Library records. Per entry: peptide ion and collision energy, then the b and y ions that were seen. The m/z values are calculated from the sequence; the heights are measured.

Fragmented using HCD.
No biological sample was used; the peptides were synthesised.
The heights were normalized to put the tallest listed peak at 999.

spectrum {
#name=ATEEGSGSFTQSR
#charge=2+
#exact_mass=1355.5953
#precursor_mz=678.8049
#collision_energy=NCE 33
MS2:
(173.092,222) [b2] (175.119,82) [y1] (262.151,163) [y2] (302.135,86) [b3] (390.210,141) [y3] (391.693,9) [y7^2] (431.177,52) [b4] (435.209,7) [y8^2] (463.720,8) [y9^2] (488.199,16) [b5]
(491.257,298) [y4] (638.326,264) [y5] (643.286,12) [y12^2] (725.358,247) [y6] (782.379,583) [y7] (869.411,364) [y8] (926.433,999) [y9] (1055.475,467) [y10] (1184.518,213) [y11] (1285.566,8) [y12]
}

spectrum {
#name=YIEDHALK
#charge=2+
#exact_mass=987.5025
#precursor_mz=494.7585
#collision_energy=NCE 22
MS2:
(147.113,56) [y1] (260.197,18) [y2] (277.155,296) [b2] (331.234,22) [y3] (356.685,24) [y6^2] (406.197,26) [b3] (413.227,93) [y7^2] (468.293,48) [y4] (521.224,18) [b4] (583.320,104) [y5]
(658.283,8) [b5] (712.362,999) [y6] (729.320,38) [b6] (825.446,134) [y7] (842.404,86) [b7]
}

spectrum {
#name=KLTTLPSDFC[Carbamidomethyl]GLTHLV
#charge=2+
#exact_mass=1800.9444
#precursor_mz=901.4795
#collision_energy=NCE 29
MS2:
(118.086,29) [y1] (231.170,75) [y2] (242.186,124) [b2] (343.234,130) [b3] (368.229,177) [y3] (444.282,70) [b4] (469.277,86) [y4] (557.366,577) [b5] (623.300,84) [y11^2] (639.382,49) [y6]
(679.842,25) [y12^2] (799.413,64) [y7] (837.432,38) [y15^2] (842.940,475) [b15^2] (856.477,87) [b8] (946.482,130) [y8] (1003.546,28) [b9] (1061.508,40) [y9] (1148.541,59) [y10] (1220.598,26) [b11]
(1245.593,999) [y11] (1333.682,42) [b12] (1358.677,66) [y12] (1434.730,69) [b13] (1459.725,36) [y13]
}

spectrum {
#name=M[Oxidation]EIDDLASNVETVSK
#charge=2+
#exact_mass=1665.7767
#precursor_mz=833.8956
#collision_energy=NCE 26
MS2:
(147.113,62) [y1] (234.145,363) [y2] (277.085,733) [b2] (390.169,824) [b3] (434.261,218) [y4] (505.196,65) [b4] (563.304,127) [y5] (620.223,421) [b5] (662.372,302) [y6] (733.307,119) [b6]
(776.415,246) [y7] (804.344,110) [b7] (863.447,898) [y8] (934.484,999) [y9] (1047.568,344) [y10] (1162.595,320) [y11] (1277.622,911) [y12] (1390.706,303) [y13]
}

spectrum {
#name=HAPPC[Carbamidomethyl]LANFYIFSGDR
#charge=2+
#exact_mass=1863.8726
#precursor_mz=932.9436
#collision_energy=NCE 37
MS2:
(175.119,757) [y1] (209.103,999) [b2] (434.199,175) [y4] (694.352,319) [y6] (780.369,270) [y13^2] (828.896,709) [y14^2] (857.415,392) [y7] (1004.484,516) [y8] (1118.526,559) [y9] (1189.564,778) [y10]
(1302.648,282) [y11] (1462.678,304) [y12] (1559.731,445) [y13] (1656.784,490) [y14]
}

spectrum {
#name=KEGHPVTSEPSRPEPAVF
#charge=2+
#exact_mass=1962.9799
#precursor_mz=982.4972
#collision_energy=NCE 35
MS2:
(166.086,9) [y1] (258.145,23) [b2] (265.155,26) [y2] (315.166,29) [b3] (433.245,62) [y4] (452.225,999) [b4] (549.278,33) [b5] (562.287,3) [y5] (648.346,77) [b6] (653.331,11) [b12^2]
(659.340,29) [y6] (701.857,3) [b13^2] (749.394,27) [b7] (756.888,16) [y14^2] (766.379,40) [b14^2] (814.905,4) [b15^2] (815.441,12) [y7] (825.418,33) [y15^2] (836.426,38) [b8] (850.424,40) [b16^2]
(853.928,27) [y16^2] (899.958,49) [b17^2] (902.473,8) [y8] (918.450,17) [y17^2] (965.469,51) [b9] (999.526,178) [y9] (1128.568,25) [y10] (1215.600,55) [y11] (1305.655,5) [b12] (1316.648,87) [y12]
(1415.717,22) [y13] (1512.769,145) [y14]
}

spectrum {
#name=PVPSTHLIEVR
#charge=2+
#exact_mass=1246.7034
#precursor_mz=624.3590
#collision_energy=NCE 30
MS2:
(175.119,30) [y1] (197.128,126) [b2] (274.187,90) [y2] (383.732,37) [y6^2] (403.230,28) [y3] (434.256,55) [y7^2] (477.772,59) [y8^2] (516.314,51) [y4] (526.298,999) [y9^2] (575.833,36) [y10^2]
(629.398,77) [y5] (766.457,61) [y6] (845.488,5) [b8] (867.505,37) [y7] (954.537,49) [y8] (974.531,5) [b9] (1051.589,436) [y9]
}

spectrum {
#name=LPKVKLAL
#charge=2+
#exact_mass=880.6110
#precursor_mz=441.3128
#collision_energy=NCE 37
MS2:
(132.102,591) [y1] (203.139,444) [y2] (211.144,173) [b2] (283.705,151) [b5^2] (316.223,98) [y3] (336.244,117) [y6^2] (339.239,144) [b3] (340.247,30) [b6^2] (375.765,58) [b7^2] (384.771,999) [y7^2]
(438.307,173) [b4] (444.318,634) [y4] (543.386,663) [y5] (566.402,346) [b5] (671.481,735) [y6] (679.487,35) [b6] (750.524,52) [b7] (768.534,178) [y7]
}

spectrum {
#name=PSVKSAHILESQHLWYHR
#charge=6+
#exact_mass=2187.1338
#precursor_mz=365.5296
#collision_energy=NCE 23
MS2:
(156.593,57) [y2^2] (175.119,259) [y1] (185.092,309) [b2] (206.631,114) [b4^2] (236.466,184) [b7^3] (284.160,82) [b3] (304.493,241) [y6^3] (312.178,445) [y2] (347.179,133) [y7^3] (354.195,999) [b7^2]
(354.870,103) [b10^3] (376.190,142) [y8^3] (387.706,339) [y5^2] (410.737,299) [b8^2] (456.235,490) [y6^2] (456.898,336) [y10^3] (467.279,79) [b9^2] (475.241,300) [y3] (531.801,128) [b10^2] (540.279,94) [y12^3]
(563.781,634) [y8^2] (592.969,66) [y14^3] (628.302,489) [y9^2] (661.320,355) [y4] (684.844,239) [y10^2] (774.405,124) [y5]
}

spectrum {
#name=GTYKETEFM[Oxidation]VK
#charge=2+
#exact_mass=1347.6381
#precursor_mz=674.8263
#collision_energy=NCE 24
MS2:
(147.113,201) [y1] (159.076,63) [b2] (246.181,179) [y2] (322.140,30) [b3] (393.217,126) [y3] (450.235,107) [b4] (478.722,28) [b8^2] (514.260,510) [y8^2] (540.285,322) [y4] (552.239,154) [b9^2]
(579.277,277) [b5] (595.792,760) [y9^2] (601.774,20) [b10^2] (646.316,103) [y10^2] (669.328,179) [y5] (680.325,112) [b6] (770.375,559) [y6] (809.368,217) [b7] (899.418,999) [y7] (956.436,111) [b8]
(1027.513,286) [y8] (1103.471,147) [b9] (1190.576,74) [y9] (1202.540,154) [b10]
}

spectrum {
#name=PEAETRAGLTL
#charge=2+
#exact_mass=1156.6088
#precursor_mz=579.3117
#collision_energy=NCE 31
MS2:
(132.102,60) [y1] (227.103,385) [b2] (233.150,154) [y2] (298.140,106) [b3] (406.698,48) [b8^2] (427.182,32) [b4] (463.241,73) [b9^2] (513.764,140) [b10^2] (630.393,34) [y6] (684.331,18) [b6]
(731.441,234) [y7] (812.390,64) [b8] (860.484,193) [y8] (925.474,168) [b9] (931.521,999) [y9] (1026.521,65) [b10] (1060.563,560) [y10]
}